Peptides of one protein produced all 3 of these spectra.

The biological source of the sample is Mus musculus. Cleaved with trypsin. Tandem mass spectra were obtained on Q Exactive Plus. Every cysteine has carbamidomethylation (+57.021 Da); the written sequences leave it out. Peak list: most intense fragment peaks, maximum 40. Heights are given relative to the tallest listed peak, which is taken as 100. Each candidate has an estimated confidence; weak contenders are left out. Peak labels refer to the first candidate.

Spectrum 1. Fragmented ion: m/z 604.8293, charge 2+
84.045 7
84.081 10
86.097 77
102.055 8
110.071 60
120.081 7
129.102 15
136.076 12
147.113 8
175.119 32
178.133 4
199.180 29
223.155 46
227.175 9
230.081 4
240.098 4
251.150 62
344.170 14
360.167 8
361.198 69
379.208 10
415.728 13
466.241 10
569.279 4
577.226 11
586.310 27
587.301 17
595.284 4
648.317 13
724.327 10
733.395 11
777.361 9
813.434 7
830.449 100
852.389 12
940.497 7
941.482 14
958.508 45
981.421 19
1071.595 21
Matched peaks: Imm-Q-NH3 = 84.045 | Imm-L/I = 86.097 | Imm-H = 110.071 | Imm-Y = 136.076 | y1 = 175.119 | a2 = 223.155 | b2 = 251.150 | b3-H2O = 361.198 | b3 = 379.208 | y7++ = 415.728 | y6 = 733.395 | y7 = 830.449 | y8-NH3 = 941.482 | y8 = 958.508 | y9 = 1071.595
Proposed peptide: HLQPPQYVAR
Confidence: very high, 99%

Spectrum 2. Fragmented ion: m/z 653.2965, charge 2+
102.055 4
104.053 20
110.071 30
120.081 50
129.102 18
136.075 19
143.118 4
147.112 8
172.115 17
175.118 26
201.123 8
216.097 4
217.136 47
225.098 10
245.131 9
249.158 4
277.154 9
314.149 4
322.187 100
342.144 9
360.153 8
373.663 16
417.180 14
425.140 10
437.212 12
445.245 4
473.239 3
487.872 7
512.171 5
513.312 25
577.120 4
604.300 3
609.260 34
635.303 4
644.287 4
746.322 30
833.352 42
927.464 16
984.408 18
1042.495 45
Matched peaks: Imm-H = 110.071 | Imm-F = 120.081 | y1 = 175.118 | int LS = 201.123 | int SH = 225.098 | y2 = 322.187 | b3-H2O = 342.144 | b3 = 360.153 | y6++ = 373.663 | y7++ = 417.180 | int HGDD = 425.140 | y3 = 437.212 | a4 = 445.245 | b4 = 473.239 | y5 = 609.260 | parent-H2O++ = 644.287 | y6 = 746.322 | y7 = 833.352 | b9 = 984.408
Proposed peptide: [Gln->pyro-Glu]-QTFLSHGDDFR
Confidence: very high, 99%

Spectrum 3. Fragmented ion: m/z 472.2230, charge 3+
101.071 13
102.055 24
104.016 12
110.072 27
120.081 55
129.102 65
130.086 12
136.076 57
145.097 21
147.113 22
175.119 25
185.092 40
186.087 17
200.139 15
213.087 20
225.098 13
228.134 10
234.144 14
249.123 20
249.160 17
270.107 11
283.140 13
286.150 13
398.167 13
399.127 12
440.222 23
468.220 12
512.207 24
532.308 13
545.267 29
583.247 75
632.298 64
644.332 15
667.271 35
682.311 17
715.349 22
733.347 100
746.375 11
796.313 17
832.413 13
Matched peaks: Imm-H = 110.072 | y1-H2O = 129.102 | y1-NH3 = 130.086 | y1 = 147.113 | a2 = 185.092 | int GGA = 186.087 | b2 = 213.087 | int SH = 225.098 | int GAV = 228.134 | y2 = 234.144 | b3 = 270.107 | int PGGA = 283.140 | b5 = 398.167 | y4-H2O = 440.222 | b7 = 512.207 | y5 = 545.267 | b8 = 583.247 | y6 = 632.298 | b9 = 682.311 | y7 = 733.347 | y8 = 832.413
Proposed peptide: DPGGAGGAVTSSSHSK
Confidence: very high, 98%

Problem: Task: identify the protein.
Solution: Protein FAM83H (Fam83h, Q148V8).

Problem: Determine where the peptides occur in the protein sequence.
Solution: HLQPPQYVAR (67-76), QTFLSHGDDFR (431-441), DPGGAGGAVTSSSHSK (740-755).

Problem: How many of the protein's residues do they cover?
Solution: They cover 3% of the protein, 37 of its 1209 residues.